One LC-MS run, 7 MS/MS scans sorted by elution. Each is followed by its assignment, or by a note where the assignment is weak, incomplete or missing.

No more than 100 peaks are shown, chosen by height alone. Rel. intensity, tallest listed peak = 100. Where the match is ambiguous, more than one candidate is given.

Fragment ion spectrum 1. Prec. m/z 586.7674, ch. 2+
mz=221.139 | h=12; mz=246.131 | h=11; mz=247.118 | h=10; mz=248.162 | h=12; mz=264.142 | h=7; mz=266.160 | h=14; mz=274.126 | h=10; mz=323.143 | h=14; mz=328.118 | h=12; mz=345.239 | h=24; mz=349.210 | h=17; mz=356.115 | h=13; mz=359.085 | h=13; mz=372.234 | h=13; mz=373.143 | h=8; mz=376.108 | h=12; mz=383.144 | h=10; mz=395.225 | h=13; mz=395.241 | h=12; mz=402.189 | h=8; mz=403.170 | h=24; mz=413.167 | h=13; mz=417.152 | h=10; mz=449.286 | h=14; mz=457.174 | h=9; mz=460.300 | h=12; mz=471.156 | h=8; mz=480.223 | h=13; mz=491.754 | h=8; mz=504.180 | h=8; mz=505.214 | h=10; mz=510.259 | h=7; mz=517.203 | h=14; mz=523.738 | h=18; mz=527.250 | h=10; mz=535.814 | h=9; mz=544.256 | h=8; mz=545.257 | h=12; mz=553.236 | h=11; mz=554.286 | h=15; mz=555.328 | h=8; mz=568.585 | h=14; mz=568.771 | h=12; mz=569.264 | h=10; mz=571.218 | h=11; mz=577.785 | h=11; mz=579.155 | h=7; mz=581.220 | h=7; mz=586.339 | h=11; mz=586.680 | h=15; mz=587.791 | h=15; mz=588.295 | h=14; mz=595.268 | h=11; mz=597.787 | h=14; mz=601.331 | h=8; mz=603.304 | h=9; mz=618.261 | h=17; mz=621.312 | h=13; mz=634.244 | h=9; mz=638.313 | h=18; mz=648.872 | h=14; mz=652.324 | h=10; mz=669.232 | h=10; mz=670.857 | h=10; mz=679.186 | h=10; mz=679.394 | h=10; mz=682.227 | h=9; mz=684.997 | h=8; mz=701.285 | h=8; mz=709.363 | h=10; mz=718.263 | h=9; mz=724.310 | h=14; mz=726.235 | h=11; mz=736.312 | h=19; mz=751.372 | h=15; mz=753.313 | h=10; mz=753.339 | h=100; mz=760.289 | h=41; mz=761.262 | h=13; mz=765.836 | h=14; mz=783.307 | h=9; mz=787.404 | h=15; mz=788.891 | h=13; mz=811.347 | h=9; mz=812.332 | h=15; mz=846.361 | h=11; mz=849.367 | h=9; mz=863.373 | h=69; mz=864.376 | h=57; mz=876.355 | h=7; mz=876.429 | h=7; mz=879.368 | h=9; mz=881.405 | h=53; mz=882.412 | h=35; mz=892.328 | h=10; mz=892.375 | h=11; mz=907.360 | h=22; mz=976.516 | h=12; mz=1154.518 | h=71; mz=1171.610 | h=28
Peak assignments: 248.162 (y2); 395.225 (y3); 638.313 (y5); 753.339 (y6); 881.405 (y7); 246.131 (y4-H2O++); 736.312 (y6-NH3); 863.373 (y7-H2O); 517.203 (b4-H2O); 760.289 (b6-H2O); 761.262 (b6-NH3); 907.360 (b7-H2O); 864.376 (y7-H2O iso1); 882.412 (y7 iso1)
Matches:
1. QYQDENFTK [moderate]

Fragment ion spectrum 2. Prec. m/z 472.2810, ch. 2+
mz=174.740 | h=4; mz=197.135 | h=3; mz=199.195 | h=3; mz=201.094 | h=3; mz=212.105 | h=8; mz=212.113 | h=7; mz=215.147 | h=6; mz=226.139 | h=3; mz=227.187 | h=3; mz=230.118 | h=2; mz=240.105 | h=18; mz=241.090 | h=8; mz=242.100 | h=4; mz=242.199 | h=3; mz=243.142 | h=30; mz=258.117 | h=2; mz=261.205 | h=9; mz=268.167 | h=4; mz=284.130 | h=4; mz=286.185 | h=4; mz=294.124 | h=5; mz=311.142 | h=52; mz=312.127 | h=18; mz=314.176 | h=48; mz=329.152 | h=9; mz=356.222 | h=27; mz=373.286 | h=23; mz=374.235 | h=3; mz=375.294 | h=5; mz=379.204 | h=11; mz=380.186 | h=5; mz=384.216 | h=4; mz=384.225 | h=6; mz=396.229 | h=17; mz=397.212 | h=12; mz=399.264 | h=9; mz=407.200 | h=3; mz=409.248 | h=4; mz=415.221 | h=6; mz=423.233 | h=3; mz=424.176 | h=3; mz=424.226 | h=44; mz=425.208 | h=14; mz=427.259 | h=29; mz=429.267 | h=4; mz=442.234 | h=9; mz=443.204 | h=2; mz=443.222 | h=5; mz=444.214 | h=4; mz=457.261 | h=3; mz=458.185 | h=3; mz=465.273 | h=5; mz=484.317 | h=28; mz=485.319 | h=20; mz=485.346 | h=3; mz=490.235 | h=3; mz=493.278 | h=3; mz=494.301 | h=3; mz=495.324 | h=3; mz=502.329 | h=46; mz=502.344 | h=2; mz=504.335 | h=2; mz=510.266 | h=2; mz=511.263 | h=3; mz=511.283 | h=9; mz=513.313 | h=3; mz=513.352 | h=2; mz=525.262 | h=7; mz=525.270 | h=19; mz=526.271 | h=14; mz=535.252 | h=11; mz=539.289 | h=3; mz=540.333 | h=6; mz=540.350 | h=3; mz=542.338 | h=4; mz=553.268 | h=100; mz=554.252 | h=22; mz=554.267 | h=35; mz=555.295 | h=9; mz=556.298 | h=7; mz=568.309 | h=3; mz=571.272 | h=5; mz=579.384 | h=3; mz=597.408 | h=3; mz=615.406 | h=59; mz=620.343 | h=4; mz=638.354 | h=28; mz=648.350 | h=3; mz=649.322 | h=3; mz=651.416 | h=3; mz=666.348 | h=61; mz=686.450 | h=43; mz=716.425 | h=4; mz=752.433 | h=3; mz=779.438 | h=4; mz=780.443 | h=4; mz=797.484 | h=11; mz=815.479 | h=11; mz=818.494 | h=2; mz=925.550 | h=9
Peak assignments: 373.286 (y3); 502.329 (y4); 615.406 (y5); 686.450 (y6); 815.479 (y7); 329.152 (b3); 442.234 (b4); 571.272 (b5); 484.317 (y4-H2O); 597.408 (y5-H2O); 797.484 (y7-H2O); 240.105 (b2-H2O); 311.142 (b3-H2O); 312.127 (b3-NH3); 424.226 (b4-H2O); 425.208 (b4-NH3); 553.268 (b5-H2O); 554.252 (b5-NH3); 666.348 (b6-H2O); 779.438 (b7-H2O); 230.118 (a2); 314.176 (internal EAL); 356.222 (internal LEL); 427.259 (internal ALEL); 554.267 (b5-H2O iso1); 780.443 (b7-H2O iso1)
Matches:
1. QEALELIK [high]
Bonds covered: 5 of 7; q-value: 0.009

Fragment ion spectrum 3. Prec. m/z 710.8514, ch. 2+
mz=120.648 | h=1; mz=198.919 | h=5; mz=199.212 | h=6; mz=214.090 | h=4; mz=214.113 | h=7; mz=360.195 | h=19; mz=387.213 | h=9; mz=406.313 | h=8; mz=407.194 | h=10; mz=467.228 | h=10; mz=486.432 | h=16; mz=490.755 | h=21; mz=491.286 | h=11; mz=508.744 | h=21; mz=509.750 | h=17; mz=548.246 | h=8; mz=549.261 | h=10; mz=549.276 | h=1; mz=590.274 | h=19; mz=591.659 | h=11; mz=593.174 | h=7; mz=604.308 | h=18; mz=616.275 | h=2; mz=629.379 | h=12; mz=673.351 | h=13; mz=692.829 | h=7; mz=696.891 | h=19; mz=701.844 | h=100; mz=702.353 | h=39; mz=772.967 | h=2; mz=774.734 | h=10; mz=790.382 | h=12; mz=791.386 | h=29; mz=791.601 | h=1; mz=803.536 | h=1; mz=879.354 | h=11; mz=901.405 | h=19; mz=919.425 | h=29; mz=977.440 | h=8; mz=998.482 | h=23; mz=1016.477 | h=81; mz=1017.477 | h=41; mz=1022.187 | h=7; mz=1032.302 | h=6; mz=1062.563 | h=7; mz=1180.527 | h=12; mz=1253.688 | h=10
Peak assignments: 604.308 (y5); 790.382 (y6); 919.425 (y7); 1016.477 (y8); 508.744 (y8++); 590.274 (y9++); 901.405 (b7-NH3); 701.844 (parent-H2O++); 1017.477 (y8 iso1)
Matches:
1. QLYPEWTEAQR [high]
Bonds covered: 5 of 10; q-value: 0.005

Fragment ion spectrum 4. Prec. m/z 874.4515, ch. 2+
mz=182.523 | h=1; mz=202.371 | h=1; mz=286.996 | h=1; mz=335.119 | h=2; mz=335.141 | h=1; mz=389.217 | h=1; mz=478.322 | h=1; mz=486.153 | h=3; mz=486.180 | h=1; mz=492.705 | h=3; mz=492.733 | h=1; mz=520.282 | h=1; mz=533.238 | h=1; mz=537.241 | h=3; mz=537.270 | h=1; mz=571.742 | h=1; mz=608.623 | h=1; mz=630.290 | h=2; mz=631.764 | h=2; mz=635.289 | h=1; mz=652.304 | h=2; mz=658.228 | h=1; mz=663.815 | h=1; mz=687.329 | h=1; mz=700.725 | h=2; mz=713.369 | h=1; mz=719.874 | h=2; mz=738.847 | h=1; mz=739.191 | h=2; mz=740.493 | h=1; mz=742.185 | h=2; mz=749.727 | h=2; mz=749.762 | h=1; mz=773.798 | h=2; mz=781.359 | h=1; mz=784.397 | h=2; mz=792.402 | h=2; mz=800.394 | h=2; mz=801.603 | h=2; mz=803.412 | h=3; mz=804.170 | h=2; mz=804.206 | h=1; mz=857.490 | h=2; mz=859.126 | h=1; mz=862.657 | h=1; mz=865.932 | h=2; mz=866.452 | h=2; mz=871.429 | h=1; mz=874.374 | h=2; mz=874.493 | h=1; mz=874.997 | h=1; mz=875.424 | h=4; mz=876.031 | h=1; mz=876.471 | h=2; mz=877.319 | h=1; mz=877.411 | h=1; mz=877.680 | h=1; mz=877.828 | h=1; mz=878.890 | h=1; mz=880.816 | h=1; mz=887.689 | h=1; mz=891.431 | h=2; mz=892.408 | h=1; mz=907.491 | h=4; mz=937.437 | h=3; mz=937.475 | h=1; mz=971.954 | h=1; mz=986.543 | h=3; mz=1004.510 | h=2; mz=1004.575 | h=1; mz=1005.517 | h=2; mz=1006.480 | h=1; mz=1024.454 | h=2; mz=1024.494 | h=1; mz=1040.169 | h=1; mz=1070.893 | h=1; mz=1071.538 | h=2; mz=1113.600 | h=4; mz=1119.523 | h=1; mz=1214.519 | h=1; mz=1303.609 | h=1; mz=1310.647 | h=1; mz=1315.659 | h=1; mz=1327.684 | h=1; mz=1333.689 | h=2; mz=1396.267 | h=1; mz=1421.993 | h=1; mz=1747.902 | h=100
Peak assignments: 389.217 (y3); 857.490 (y7); 1113.600 (y9); 1327.684 (y11); 520.282 (b4); 891.431 (b7); 1004.510 (b8); 1310.647 (y11-NH3); 719.874 (y12-H2O++); 865.932 (parent-NH3++); 1747.902 (parent); 1005.517 (b8 iso1)
Matches:
1. KYEVDQQIQNIVDR [moderate]

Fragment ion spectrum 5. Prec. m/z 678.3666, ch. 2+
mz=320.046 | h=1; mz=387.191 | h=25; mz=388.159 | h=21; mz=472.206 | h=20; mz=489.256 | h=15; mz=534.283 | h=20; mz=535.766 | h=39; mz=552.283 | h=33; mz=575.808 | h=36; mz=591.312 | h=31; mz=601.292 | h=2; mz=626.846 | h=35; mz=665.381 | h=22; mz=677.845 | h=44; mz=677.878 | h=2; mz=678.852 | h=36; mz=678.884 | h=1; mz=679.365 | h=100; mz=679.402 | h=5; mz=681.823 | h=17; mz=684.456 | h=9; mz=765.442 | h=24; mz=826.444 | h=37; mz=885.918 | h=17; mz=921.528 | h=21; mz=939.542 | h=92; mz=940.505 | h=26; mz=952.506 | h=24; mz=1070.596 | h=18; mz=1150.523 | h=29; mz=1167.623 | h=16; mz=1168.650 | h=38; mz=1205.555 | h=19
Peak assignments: 826.444 (y6); 939.542 (y7); 1167.623 (y9); 952.506 (b8); 387.191 (y3-NH3); 921.528 (y7-H2O); 575.808 (y9-NH3++)
Matches:
1. STVELFKFQEK [high]
Bonds covered: 4 of 10; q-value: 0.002

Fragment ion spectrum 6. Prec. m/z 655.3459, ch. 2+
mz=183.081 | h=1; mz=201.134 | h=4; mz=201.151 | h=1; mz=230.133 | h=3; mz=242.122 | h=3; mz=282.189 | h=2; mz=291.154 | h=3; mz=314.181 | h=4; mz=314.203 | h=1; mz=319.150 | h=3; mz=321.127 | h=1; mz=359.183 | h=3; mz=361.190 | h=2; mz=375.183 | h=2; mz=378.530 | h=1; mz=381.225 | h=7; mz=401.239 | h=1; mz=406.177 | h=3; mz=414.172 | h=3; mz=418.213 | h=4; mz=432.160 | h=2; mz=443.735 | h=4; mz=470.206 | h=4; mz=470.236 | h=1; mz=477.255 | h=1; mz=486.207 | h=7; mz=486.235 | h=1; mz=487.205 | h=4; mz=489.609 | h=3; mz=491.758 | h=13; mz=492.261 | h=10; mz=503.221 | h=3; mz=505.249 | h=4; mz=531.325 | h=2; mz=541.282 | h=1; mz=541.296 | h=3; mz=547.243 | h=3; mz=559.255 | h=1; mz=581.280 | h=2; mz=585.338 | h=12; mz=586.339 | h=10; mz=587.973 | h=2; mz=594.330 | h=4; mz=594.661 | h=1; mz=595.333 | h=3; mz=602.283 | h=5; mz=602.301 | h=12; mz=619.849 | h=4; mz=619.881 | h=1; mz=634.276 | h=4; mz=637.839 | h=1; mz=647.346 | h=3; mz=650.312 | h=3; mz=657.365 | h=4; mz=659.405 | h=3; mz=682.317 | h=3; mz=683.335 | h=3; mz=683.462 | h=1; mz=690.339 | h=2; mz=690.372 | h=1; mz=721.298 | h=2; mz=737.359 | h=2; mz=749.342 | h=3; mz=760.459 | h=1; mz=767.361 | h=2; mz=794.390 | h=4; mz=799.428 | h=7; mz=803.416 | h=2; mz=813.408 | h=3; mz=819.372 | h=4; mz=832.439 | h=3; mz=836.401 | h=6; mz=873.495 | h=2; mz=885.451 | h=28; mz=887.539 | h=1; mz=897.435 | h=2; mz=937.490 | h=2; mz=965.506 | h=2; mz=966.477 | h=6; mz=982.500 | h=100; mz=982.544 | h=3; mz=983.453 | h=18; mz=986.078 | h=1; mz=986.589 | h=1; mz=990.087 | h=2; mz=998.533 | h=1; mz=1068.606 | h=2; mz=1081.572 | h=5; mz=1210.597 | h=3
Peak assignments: 594.330 (y5); 885.451 (y8); 982.500 (y9); 491.758 (y9++); 1081.572 (y10); 541.296 (y10++); 1210.597 (y11); 361.190 (internal FNV); 406.177 (internal SGFN); 418.213 (internal GFNV); 602.301 (internal PSGFNV); 492.261 (y9++ iso1); 595.333 (y5 iso1)
Matches:
1. VEVPSGFNVYAK [high]
Bonds covered: 5 of 11; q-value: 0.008

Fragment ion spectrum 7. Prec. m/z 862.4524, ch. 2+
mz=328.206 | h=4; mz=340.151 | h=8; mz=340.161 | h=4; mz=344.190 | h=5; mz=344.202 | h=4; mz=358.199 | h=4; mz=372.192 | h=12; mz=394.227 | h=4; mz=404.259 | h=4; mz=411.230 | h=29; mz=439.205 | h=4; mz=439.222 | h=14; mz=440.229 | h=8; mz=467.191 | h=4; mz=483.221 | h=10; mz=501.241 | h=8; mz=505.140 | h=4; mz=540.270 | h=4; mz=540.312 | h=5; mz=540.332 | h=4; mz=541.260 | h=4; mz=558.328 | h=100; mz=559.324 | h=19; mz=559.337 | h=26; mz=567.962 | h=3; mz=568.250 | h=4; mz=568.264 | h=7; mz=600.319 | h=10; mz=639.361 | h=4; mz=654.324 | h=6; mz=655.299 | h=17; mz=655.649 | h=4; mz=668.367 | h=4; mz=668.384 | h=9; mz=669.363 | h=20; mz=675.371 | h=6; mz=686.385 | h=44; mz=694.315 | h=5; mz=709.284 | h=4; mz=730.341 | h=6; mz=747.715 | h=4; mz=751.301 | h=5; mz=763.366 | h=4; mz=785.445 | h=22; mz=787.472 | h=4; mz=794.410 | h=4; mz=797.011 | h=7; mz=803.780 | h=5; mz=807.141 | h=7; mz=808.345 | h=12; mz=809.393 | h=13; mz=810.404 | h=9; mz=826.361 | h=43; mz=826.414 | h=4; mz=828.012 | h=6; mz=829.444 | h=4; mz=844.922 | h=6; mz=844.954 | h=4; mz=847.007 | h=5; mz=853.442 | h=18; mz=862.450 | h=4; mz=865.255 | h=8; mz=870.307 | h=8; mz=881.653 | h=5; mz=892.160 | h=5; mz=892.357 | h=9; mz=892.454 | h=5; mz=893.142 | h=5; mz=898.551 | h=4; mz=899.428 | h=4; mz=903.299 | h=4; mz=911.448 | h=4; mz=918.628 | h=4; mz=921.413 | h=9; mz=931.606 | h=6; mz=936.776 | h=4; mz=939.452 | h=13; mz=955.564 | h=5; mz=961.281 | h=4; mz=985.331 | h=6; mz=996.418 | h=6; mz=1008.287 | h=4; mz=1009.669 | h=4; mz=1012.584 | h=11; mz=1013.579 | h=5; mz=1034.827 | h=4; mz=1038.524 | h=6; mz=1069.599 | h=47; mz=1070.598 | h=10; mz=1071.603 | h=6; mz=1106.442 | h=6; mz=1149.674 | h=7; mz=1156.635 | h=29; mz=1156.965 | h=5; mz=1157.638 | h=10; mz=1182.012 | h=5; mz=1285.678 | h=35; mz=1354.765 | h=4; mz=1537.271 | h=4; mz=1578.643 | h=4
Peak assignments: none made
Matches: no peptide assigned

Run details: Digested with trypsin.